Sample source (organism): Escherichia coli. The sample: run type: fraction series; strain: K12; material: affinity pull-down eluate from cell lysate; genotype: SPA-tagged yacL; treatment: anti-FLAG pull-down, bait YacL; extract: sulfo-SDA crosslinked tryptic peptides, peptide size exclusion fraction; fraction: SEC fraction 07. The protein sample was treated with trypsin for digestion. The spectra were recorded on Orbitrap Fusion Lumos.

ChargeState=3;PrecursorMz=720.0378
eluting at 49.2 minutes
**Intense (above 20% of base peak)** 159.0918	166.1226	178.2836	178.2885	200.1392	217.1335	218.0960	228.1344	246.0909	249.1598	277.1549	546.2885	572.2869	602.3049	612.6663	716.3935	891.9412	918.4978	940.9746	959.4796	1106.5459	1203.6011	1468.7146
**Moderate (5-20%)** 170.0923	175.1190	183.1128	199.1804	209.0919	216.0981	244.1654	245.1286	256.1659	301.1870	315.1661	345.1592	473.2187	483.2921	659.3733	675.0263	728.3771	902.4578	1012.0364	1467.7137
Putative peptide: NMVGAVVGVQPFGGEGLSGTGPK (near certain, 99%)
PTMs: none
Mass error: +1.3 ppm
Share of listed intensity explained: 44%
Taxon: Escherichia coli
Observed mass: 2157.092 Da
Interpreted peaks:
1203.6011 y13
959.4796 y11
716.3935 y8
228.1344 internal-VGA
246.0909 b2
1106.5459 y12
546.2885 y6
218.0960 a2
602.3049 y13(2+)
572.2869 b6
902.4578 y10
473.2187 b5
301.1870 y3
216.0981 internal-GTG
659.3733 y7
315.1661 internal-GLSG
345.1592 b3
728.3771 b8
256.1659 internal-VVG
244.1654 y2